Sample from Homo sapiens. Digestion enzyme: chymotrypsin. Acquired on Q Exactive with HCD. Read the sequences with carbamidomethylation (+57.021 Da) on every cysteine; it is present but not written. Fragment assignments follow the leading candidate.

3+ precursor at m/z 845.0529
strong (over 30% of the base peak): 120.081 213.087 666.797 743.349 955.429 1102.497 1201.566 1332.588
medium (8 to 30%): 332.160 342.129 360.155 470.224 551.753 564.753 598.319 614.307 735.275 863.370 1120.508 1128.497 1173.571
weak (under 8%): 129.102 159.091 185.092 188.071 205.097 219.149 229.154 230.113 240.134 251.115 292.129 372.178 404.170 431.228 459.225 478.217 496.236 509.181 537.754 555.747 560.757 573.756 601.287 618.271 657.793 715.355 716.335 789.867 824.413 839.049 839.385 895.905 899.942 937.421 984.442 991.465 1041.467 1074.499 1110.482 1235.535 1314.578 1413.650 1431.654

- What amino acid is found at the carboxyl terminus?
  Tryptophan, symbol W.

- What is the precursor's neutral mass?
  That works out to 2532.137 Da: (m/z − 1.00728) × 3.

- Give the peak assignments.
  immonium F 120.081; immonium W 159.091; internal SP 185.092; y1 205.097; internal PD 213.087; b4²⁺ 251.115; y2 292.129; internal EPD 342.129; internal PDF 360.155; b6²⁺ 372.178; b3 404.170; internal PDFV 459.225; internal PDEK 470.224; b8²⁺ 478.217; y8²⁺ 496.236; y4 509.181; b9²⁺ 551.753; y9²⁺ 560.757; internal PDEKK 598.319; b10²⁺ 601.287; b5 614.307; y10²⁺ 618.271; y11-H2O²⁺ 657.793; y11²⁺ 666.797; a6 715.355; y12²⁺ 716.335; y6 735.275; b6 743.349; y13²⁺ 789.867; parent-H2O³⁺ 839.049; parent-NH3³⁺ 839.385; y7 863.370; y15²⁺ 895.905; b15²⁺ 899.942; b8-H2O 937.421; b8 955.429; y8 991.465; a9 1074.499; b9 1102.497; y9 1120.508; a10 1173.571; b10 1201.566; y10 1235.535; y11-H2O 1314.578; y11 1332.588; b12 1413.650; y12 1431.654

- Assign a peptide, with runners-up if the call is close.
  RCSPLEPDFVPDEKKPECGSW
How sure: 99%

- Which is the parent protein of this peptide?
  Protein PRRC2B (PRRC2B, Q5JSZ5), residues 851 to 871.